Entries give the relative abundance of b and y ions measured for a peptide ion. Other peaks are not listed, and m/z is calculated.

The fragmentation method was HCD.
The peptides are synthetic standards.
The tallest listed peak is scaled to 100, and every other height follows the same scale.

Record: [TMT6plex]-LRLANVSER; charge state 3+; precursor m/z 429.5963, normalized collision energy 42
- Masse 797.519, Int. 5 (b5)
- Masse 788.426, Int. 7 (y7)
- Masse 683.477, Int. 1 (b4)
- Masse 675.342, Int. 10 (y6)
- Masse 604.305, Int. 11 (y5)
- Masse 556.835, Int. 3 (b8^2)
- Masse 499.355, Int. 2 (b2)
- Masse 492.314, Int. 5 (b7^2)
- Masse 490.262, Int. 13 (y4)
- Masse 472.767, Int. 2 (y8^2)
- Masse 448.798, Int. 6 (b6^2)
- Masse 399.263, Int. 40 (b5^2)
- Masse 391.194, Int. 33 (y3)
- Masse 343.254, Int. 20 (b1)
- Masse 306.723, Int. 2 (b3^2)
- Masse 304.162, Int. 9 (y2)
- Masse 250.181, Int. 26 (b2^2)
- Masse 175.119, Int. 100 (y1)

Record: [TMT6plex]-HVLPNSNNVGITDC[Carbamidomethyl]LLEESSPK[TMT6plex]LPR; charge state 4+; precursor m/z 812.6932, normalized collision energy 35
- Masse 1497.884, Int. 3 (y11)
- Masse 1384.800, Int. 15 (y10)
- Masse 1271.716, Int. 18 (y9)
- Masse 1142.673, Int. 11 (y8)
- Masse 1105.595, Int. 5 (b8)
- Masse 1072.085, Int. 4 (y17^2)
- Masse 1022.551, Int. 29 (y16^2)
- Masse 1013.630, Int. 11 (y7)
- Masse 994.040, Int. 5 (y15^2)
- Masse 991.552, Int. 5 (b7)
- Masse 937.498, Int. 21 (y14^2)
- Masse 926.598, Int. 5 (y6)
- Masse 886.974, Int. 9 (y13^2)
- Masse 877.509, Int. 3 (b6)
- Masse 839.566, Int. 11 (y5)
- Masse 829.461, Int. 15 (y12^2)
- Masse 790.477, Int. 10 (b5)
- Masse 749.446, Int. 7 (y11^2)
- Masse 692.904, Int. 10 (y10^2)
- Masse 636.361, Int. 7 (y9^2)
- Masse 631.346, Int. 2 (b10^2)
- Masse 602.835, Int. 3 (b9^2)
- Masse 579.382, Int. 100 (b3)
- Masse 571.840, Int. 7 (y8^2)
- Masse 553.301, Int. 13 (b8^2)
- Masse 507.319, Int. 6 (y7^2)
- Masse 496.280, Int. 8 (b7^2)
- Masse 466.298, Int. 51 (b2)
- Masse 463.803, Int. 2 (y6^2)
- Masse 439.258, Int. 3 (b6^2)
- Masse 420.287, Int. 3 (y5^2)
- Masse 395.742, Int. 7 (b5^2)
- Masse 385.256, Int. 3 (y3)
- Masse 367.229, Int. 26 (b1)
- Masse 290.194, Int. 1 (b3^2)
- Masse 272.172, Int. 8 (y2)
- Masse 248.176, Int. 24 (y4^3)
- Masse 175.119, Int. 12 (y1)

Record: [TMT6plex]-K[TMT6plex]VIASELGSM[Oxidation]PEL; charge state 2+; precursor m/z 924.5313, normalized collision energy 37
- Masse 1490.865, Int. 2 (b10)
- Masse 1343.830, Int. 27 (b9)
- Masse 1256.798, Int. 22 (b8)
- Masse 1199.776, Int. 19 (b7)
- Masse 1086.692, Int. 43 (b6)
- Masse 957.650, Int. 17 (b5)
- Masse 870.618, Int. 31 (b4)
- Masse 858.984, Int. 2 (b12^2)
- Masse 799.581, Int. 37 (b3)
- Masse 745.936, Int. 5 (b10^2)
- Masse 686.497, Int. 39 (b2)
- Masse 672.419, Int. 71 (b9^2)
- Masse 628.903, Int. 99 (b8^2)
- Masse 600.392, Int. 53 (b7^2)
- Masse 587.428, Int. 49 (b1)
- Masse 543.850, Int. 100 (b6^2)
- Masse 505.233, Int. 5 (y4)
- Masse 358.197, Int. 98 (y3)
- Masse 261.145, Int. 10 (y2)
- Masse 132.102, Int. 1 (y1)

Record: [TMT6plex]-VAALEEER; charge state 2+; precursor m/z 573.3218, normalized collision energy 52
- Masse 817.405, Int. 3 (y7)
- Masse 746.368, Int. 1 (y6)
- Masse 713.440, Int. 6 (b5)
- Masse 675.331, Int. 1 (y5)
- Masse 584.397, Int. 20 (b4)
- Masse 562.247, Int. 3 (y4)
- Masse 471.313, Int. 94 (b3)
- Masse 433.204, Int. 10 (y3)
- Masse 400.276, Int. 84 (b2)
- Masse 329.239, Int. 54 (b1)
- Masse 304.162, Int. 47 (y2)
- Masse 175.119, Int. 100 (y1)

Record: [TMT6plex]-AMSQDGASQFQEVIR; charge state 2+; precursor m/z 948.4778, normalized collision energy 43
- Masse 1134.590, Int. 11 (y10)
- Masse 1105.515, Int. 3 (b9)
- Masse 1006.532, Int. 2 (y8)
- Masse 977.456, Int. 5 (b8)
- Masse 919.500, Int. 2 (y7)
- Masse 890.424, Int. 10 (b7)
- Masse 819.387, Int. 14 (b6)
- Masse 791.441, Int. 4 (y6)
- Masse 762.365, Int. 20 (b5)
- Masse 647.338, Int. 10 (b4)
- Masse 644.373, Int. 5 (y5)
- Masse 519.280, Int. 18 (b3)
- Masse 516.314, Int. 5 (y4)
- Masse 432.248, Int. 37 (b2)
- Masse 387.271, Int. 21 (y3)
- Masse 301.207, Int. 100 (b1)
- Masse 288.203, Int. 13 (y2)
- Masse 175.119, Int. 81 (y1)

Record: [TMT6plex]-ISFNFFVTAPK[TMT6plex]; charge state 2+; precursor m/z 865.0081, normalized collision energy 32
- Masse 1386.762, Int. 20 (y10)
- Masse 1353.740, Int. 8 (b10)
- Masse 1299.730, Int. 7 (y9)
- Masse 1256.688, Int. 25 (b9)
- Masse 1185.651, Int. 16 (b8)
- Masse 1152.661, Int. 9 (y8)
- Masse 1084.603, Int. 25 (b7)
- Masse 1038.619, Int. 8 (y7)
- Masse 985.534, Int. 23 (b6)
- Masse 891.550, Int. 17 (y6)
- Masse 838.466, Int. 25 (b5)
- Masse 744.482, Int. 19 (y5)
- Masse 691.398, Int. 27 (b4)
- Masse 645.413, Int. 33 (y4)
- Masse 577.355, Int. 11 (b3)
- Masse 544.366, Int. 23 (y3)
- Masse 473.328, Int. 100 (y2)
- Masse 430.286, Int. 11 (b2)
- Masse 376.276, Int. 42 (y1)
- Masse 343.254, Int. 37 (b1)

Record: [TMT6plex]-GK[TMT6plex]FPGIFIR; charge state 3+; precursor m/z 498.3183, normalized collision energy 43
- Masse 945.592, Int. 3 (b5)
- Masse 849.498, Int. 6 (y7)
- Masse 791.518, Int. 4 (b3)
- Masse 702.430, Int. 28 (y6)
- Masse 644.450, Int. 3 (b2)
- Masse 605.377, Int. 11 (y5)
- Masse 603.882, Int. 17 (y8^2)
- Masse 603.376, Int. 8 (b7^2)
- Masse 548.355, Int. 4 (y4)
- Masse 529.842, Int. 39 (b6^2)
- Masse 473.300, Int. 100 (b5^2)
- Masse 444.789, Int. 2 (b4^2)
- Masse 435.271, Int. 8 (y3)
- Masse 396.263, Int. 28 (b3^2)
- Masse 351.719, Int. 2 (y6^2)
- Masse 322.728, Int. 12 (b2^2)
- Masse 288.203, Int. 8 (y2)
- Masse 287.192, Int. 7 (b1)
- Masse 175.119, Int. 90 (y1)

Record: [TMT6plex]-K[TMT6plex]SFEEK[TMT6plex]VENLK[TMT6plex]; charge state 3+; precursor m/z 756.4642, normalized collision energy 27
- Masse 1079.614, Int. 25 (b5)
- Masse 950.571, Int. 18 (b4)
- Masse 946.558, Int. 33 (b10^2)
- Masse 890.016, Int. 28 (b9^2)
- Masse 840.982, Int. 48 (y10^2)
- Masse 832.995, Int. 95 (b8^2)
- Masse 831.514, Int. 24 (y5)
- Masse 797.466, Int. 26 (y9^2)
- Masse 768.474, Int. 100 (b7^2)
- Masse 732.445, Int. 95 (y4)
- Masse 723.932, Int. 73 (y8^2)
- Masse 718.939, Int. 70 (b6^2)
- Masse 659.411, Int. 97 (y7^2)
- Masse 603.403, Int. 58 (y3)
- Masse 594.889, Int. 85 (y6^2)
- Masse 587.428, Int. 25 (b1)
- Masse 376.276, Int. 71 (y1)

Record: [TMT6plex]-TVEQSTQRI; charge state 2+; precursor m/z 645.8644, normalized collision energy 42
- Masse 960.511, Int. 34 (y8)
- Masse 875.467, Int. 25 (b6)
- Masse 861.442, Int. 27 (y7)
- Masse 774.419, Int. 45 (b5)
- Masse 732.400, Int. 40 (y6)
- Masse 687.387, Int. 69 (b4)
- Masse 604.341, Int. 15 (y5)
- Masse 580.317, Int. 37 (b8^2)
- Masse 559.329, Int. 100 (b3)
- Masse 517.309, Int. 8 (y4)
- Masse 430.286, Int. 57 (b2)
- Masse 416.262, Int. 10 (y3)
- Masse 331.218, Int. 81 (b1)
- Masse 288.203, Int. 12 (y2)
- Masse 132.102, Int. 7 (y1)